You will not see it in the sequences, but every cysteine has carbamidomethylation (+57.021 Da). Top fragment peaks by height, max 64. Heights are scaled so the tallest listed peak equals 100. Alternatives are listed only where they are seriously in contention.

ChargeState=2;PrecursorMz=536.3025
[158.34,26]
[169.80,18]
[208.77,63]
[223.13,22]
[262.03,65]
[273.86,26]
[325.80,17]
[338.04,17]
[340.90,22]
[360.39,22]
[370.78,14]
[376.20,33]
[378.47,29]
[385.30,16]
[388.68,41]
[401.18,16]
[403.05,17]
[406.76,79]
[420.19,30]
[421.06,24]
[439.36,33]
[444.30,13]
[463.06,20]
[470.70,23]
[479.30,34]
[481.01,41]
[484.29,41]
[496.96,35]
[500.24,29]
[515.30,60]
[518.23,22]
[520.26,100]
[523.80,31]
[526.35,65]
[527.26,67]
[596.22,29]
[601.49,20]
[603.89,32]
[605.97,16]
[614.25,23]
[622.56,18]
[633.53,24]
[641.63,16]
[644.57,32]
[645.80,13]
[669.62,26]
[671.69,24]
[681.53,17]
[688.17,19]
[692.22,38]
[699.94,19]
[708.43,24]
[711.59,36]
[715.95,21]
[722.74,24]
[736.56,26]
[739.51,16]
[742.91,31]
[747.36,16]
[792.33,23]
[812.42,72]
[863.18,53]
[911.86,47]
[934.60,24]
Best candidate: HAANSFLALK
Chance of being right: 0.99
Lower-ranked matches: none in contention
Chemical formula: C49H78N14O13 | Theoretical neutral mass: 1070.5873 Da | Mass error: +3.0 ppm | Intensity explained: 14% | Protein: UDP-glucose 6-dehydrogenase (Amuc_1435, B2UKY4) | Taxon: Akkermansia muciniphila | Measured neutral mass: 1070.590 Da | Stretches of unproven order: H1-A2, N4-S5, L7-K10
Labelled peaks: 444.30: y4; 792.33: y7; 863.18: y8; 208.77: b2; 481.01: b5; 463.06: b5-H2O or b9²⁺; 527.26: prec-H2O²⁺

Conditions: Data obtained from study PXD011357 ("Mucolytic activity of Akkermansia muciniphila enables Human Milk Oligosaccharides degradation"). In terms of species, the sample is from Akkermansia muciniphila ATCC BAA-835. Conditions of this sample: strain: Muc T (ATCC BAA-835); material: cells; genotype: wild type; medium: basal medium with 0.5% purified mucin; time: 15 h. Proteins were cut into peptides with trypsin. The fragmentation method was CID, and the measurements were made on LTQ Orbitrap. Fragment masses are of low resolution, good to about 0.5 m/z.